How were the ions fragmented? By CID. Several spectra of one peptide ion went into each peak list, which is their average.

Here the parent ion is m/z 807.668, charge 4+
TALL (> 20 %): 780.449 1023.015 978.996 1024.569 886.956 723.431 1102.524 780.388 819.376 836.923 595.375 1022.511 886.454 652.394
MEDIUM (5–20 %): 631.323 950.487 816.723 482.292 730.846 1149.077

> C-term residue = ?
That is histidine (H).

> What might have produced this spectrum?
IPTIGIGAGPFC[Carbamidomethyl]SGQVLVYHDLLGMLQHPH, 0.99

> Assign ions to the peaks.
b5 (482.292) | b6 (595.375) | y5 (631.323) | b7 (652.394) | b8 (723.431) | y12^2+ (730.846) | y13^2+ (780.388) | b9 (780.449) | y21^3+ (816.723) | y7 (819.376) | y14^2+ (836.923) | y15^2+ (886.454) | y15^2+ iso1 (886.956) | y16^2+ (950.487) | y17^2+ (978.996) | y18^2+ (1022.511) | y18^2+ iso1 (1023.015) | b11 (1024.569) | y19^2+ (1102.524)

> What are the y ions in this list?
y5, y7, y12, y13, y14, y15, y16, y17, y18, y19 and y21.

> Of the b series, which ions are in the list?
b5, b6, b7, b8, b9 and b11.

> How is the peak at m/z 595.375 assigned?
m/z 595.375 is labelled b6, which refers to the first 6 residues (IPTIGI), charge 1+.